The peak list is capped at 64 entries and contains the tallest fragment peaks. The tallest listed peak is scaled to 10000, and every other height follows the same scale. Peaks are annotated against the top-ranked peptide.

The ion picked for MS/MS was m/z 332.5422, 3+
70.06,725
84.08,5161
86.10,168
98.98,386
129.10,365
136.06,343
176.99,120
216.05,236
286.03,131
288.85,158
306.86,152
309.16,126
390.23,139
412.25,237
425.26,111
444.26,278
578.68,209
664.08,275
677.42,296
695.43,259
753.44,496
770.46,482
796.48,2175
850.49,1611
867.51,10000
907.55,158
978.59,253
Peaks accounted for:
444.26  y4
770.46  y7 +GLR
867.51  y8 +P
695.43  y6-18
753.44  y7-17
850.49  y8-17
425.26  y8-18^2
677.42  int PGLRPR
70.06  imm. P
84.08  imm. K-17
86.10  imm. L/I
Peptide matches:
1. KPGLRPRTA [0.90]
Monoisotopic mass: 994.6036 Da | Share of listed intensity explained: 78% | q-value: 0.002 | Protein: G2/mitotic-specific cyclin-B1 (CCNB1, P14635) | Species: Homo sapiens | Measured neutral mass: 994.605 Da | Stretches of unproven order: G3-R5, P6-A9

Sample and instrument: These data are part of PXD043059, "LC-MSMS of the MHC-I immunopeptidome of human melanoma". The biological material was derived from Homo sapiens. Digestion protocol: none (no protease). MS/MS acquired on orbitrap.